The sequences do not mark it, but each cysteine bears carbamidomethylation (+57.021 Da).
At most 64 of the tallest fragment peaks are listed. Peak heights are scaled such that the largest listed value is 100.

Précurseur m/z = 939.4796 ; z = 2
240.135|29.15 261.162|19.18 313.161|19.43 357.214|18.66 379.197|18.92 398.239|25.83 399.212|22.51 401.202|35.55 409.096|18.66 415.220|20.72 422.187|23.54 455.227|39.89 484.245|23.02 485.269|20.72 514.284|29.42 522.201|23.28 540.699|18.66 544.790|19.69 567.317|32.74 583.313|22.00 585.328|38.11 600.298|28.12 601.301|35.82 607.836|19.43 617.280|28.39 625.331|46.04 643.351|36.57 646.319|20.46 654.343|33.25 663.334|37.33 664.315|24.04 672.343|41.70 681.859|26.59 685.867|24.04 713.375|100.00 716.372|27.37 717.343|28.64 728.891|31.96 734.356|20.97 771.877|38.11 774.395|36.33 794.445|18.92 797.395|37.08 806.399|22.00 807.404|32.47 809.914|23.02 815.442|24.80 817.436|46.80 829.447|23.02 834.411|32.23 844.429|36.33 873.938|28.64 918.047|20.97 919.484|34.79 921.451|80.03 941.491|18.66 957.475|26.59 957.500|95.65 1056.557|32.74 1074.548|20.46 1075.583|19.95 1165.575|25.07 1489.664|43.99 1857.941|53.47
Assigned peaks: 422.187: y5, 664.315: y7, 834.411: y9, 921.451: y10, 1165.575: y12, 401.202: b4, 514.284: b5, 713.375: b7, 844.429: b8, 957.500: b9, 415.220: internal-LETA
Best match: ATEVLQAMISGLLETASGS - strong, 85%
Modified residues: none
Formula: C79H136N20O30S
Calculated monoisotopic mass: 1876.9452 Da
Error: -0.3 ppm
Share of listed intensity explained: 25%
Protein match: AcrR-family transcriptional regulator (CCNA_01235, A0A0H3C6V4)
Location: 192-210
Protein's organism: Caulobacter vibrioides
Order not shown by the fragments: A1-V4, Q6-A7, G11-L12, L13-E14, T15-S19
Probable co-eluting peptide: IAVDMAAEGVISTSEAVGR, 2+, precursor 938.47. Ions: 601.301: b6, 806.399: y8, 919.484: y9, 957.475: b10

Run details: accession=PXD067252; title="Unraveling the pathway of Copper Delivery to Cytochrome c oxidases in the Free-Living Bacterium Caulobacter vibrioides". Organism(s): Caulobacter vibrioides NA1000. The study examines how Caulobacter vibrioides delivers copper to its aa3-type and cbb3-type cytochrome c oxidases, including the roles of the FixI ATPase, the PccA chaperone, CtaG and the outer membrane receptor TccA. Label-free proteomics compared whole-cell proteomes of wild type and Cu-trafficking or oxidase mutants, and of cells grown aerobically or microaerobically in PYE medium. Conditions of this sample: strain: NA1000; material: whole cells. Digestion protease: trypsin. Acquisition instrument: timsTOF Pro.